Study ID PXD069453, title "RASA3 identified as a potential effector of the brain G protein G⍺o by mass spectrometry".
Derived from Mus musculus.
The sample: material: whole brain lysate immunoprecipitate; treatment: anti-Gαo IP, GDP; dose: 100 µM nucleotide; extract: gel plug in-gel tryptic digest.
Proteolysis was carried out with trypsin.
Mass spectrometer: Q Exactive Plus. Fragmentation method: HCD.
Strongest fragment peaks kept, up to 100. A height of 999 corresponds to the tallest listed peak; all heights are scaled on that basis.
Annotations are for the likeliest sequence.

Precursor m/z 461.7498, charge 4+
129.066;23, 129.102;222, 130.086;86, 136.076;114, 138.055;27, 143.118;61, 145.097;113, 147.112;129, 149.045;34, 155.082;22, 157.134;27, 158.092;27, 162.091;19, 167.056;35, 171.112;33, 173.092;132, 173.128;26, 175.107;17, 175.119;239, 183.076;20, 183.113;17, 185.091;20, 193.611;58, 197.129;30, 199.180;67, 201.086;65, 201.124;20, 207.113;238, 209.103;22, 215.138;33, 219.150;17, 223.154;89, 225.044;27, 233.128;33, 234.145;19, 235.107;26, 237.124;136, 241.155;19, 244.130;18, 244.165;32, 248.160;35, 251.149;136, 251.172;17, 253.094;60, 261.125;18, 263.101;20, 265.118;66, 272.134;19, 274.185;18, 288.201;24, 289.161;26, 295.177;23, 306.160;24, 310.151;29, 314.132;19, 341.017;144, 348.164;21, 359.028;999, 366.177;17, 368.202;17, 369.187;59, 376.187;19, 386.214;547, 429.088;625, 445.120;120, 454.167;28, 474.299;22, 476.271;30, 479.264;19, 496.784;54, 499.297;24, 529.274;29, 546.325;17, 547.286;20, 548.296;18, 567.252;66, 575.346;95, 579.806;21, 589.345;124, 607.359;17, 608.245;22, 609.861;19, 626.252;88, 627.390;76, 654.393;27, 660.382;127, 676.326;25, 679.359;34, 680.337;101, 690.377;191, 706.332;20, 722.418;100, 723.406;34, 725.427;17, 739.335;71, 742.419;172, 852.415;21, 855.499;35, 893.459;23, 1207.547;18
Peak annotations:
175.119 y1
289.161 y2
386.214 y3
193.611 y3++
499.297 y4
627.390 y5
742.419 y6
855.499 y7
496.784 y8++
609.861 y10++
173.092 b2
310.151 b3
626.252 b6
739.335 b7
852.415 b8
158.092 y1-NH3
272.134 y2-NH3
368.202 y3-H2O
369.187 y3-NH3
155.082 b2-H2O
608.245 b6-H2O
145.097 a2
366.177 internal HID
454.167 internal HDSN
479.264 internal LHID
Possible sequences:
1. TAHDSNILHIDKLPNR [99%]
PTMs: none
Formula: C79H130N26O25
Error: +0.0 ppm
Explained intensity: 26%
Cleavages seen: 12 of 15
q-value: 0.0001